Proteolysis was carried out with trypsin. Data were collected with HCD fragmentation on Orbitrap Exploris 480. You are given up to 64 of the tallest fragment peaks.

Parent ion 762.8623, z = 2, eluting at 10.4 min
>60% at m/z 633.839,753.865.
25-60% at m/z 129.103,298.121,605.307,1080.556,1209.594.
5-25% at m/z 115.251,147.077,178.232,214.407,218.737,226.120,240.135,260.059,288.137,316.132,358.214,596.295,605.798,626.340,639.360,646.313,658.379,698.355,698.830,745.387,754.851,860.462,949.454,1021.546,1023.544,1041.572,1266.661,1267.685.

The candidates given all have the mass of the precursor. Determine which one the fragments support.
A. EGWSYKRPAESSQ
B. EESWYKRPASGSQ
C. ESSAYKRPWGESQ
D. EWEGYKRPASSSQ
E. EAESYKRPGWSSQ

D - EWEGYKRPASSSQ.

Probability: 99%
Fragment matches:
ion	m/z
y1	147.077
y8	860.462
y9	1023.544
y10	1080.556
y11	1209.594
y11^2+	605.307
y12^2+	698.355
b2	316.132
b7	949.454
b11^2+	646.313
y11-H2O^2+	596.295
b2-H2O	298.121
a2	288.137
precursor-H2O^2+	753.865